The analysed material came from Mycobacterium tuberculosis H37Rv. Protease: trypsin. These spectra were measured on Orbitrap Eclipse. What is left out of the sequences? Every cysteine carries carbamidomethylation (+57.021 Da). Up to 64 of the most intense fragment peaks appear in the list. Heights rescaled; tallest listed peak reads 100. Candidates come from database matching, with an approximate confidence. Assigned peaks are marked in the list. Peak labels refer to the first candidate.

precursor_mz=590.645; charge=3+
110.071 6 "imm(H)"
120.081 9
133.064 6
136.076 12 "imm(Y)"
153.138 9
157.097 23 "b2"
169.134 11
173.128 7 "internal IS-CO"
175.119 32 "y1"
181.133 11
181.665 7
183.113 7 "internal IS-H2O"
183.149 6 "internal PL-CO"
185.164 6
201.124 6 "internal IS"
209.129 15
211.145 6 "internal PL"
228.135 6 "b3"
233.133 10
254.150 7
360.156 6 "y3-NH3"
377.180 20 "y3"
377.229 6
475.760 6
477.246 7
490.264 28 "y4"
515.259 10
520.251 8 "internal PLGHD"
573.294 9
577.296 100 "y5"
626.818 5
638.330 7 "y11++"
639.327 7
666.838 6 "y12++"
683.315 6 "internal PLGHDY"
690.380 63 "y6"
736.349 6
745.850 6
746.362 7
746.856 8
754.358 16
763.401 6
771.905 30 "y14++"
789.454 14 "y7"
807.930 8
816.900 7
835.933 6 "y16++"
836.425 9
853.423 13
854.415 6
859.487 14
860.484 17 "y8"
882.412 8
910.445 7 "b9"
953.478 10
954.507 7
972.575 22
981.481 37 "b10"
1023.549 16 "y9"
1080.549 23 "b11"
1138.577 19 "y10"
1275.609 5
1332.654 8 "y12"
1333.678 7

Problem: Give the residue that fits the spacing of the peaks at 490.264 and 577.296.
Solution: Gap 87.032: serine (S), residue mass 87.032.

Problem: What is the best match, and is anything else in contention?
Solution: VGAPLGHDYAVISLSDR
Probability: 99%

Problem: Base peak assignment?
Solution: The m/z 577.296 peak is y5, meaning the last 5 residues (SLSDR), charge 1+.

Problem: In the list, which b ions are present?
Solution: b2, b3, b9, b10 and b11.